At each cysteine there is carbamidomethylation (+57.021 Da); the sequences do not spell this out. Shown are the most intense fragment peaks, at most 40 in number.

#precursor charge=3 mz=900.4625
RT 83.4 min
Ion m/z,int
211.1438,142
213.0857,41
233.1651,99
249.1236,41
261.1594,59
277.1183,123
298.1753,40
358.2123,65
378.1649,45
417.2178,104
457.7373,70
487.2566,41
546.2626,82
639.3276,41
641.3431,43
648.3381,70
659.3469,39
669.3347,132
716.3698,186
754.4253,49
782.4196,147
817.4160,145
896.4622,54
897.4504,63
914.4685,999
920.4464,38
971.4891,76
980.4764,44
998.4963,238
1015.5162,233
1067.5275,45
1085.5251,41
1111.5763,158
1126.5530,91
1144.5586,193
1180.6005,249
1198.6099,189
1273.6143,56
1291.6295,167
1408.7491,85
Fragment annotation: none made
Peptide candidates: unassigned
Observed mass: 2698.366 Da

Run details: Sample source (organism): Hyphomicrobium sp. MC8b. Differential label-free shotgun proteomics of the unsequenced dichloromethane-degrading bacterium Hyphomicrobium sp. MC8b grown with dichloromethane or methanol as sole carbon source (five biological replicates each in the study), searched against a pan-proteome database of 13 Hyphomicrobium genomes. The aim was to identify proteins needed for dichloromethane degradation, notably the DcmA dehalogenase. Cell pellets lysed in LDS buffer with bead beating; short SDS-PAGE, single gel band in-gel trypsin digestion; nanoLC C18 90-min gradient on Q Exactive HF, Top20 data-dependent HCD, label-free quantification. Conditions of this sample: strain: MC8b; material: cells; medium: mineral minimal medium; time: exponential phase; genome: PRJEB40967. Digestion protease: trypsin. MS used: Q Exactive HF.